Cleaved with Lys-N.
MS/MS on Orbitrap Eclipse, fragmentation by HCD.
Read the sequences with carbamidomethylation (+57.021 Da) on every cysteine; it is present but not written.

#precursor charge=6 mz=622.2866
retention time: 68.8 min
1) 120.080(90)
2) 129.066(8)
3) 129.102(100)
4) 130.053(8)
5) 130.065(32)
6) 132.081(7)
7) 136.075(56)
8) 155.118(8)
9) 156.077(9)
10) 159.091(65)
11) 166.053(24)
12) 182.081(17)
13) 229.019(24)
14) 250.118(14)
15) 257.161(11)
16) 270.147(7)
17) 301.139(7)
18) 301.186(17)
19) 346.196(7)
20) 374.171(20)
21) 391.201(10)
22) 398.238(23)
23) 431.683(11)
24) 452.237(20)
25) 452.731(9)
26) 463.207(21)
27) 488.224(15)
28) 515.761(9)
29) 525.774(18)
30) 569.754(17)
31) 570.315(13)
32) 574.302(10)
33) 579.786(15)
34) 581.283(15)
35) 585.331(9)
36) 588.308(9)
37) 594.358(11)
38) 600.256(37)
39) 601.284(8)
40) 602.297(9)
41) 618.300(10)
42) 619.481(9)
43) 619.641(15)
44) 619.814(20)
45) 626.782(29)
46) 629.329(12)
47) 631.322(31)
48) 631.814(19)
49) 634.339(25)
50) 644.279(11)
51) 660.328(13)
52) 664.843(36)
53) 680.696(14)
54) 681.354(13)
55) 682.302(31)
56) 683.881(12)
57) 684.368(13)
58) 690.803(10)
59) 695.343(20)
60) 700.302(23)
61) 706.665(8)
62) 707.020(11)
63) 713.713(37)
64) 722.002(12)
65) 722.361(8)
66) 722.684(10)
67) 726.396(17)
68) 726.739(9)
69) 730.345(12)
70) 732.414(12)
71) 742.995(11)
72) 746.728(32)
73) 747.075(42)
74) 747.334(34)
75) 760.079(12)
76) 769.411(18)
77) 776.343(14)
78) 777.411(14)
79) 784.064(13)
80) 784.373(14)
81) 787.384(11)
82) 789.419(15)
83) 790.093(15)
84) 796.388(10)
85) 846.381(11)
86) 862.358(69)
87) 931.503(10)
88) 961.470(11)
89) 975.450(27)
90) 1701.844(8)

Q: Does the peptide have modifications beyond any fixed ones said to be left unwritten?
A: No, none to report.

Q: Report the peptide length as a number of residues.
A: Length: 29 residues.

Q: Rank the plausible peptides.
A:
  KTAPFDSRFPNQNQTRNCWQNYLDFHRCQ (99%)

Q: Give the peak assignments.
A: 120.080: immonium F, 862.358: y6, 159.091: immonium W, 136.075: immonium Y, 600.256: y4, 747.334: y5, 682.302: y10-NH3²⁺, 631.322: b11²⁺, 626.782: y9²⁺, 975.450: y7, 398.238: b4, 463.207: y3, 452.237: b8²⁺, 374.171: y5²⁺, 695.343: b12²⁺, 525.774: b9²⁺, 569.754: y8²⁺, 301.186: b3, 488.224: y7²⁺, 660.328: b6, 730.345: b7-NH3, 431.683: y6²⁺, 690.803: y10²⁺, 574.302: b10²⁺, 129.066: y1-H2O

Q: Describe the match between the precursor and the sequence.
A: The error is -4.0 ppm relative to the theoretical m/z of 622.2891.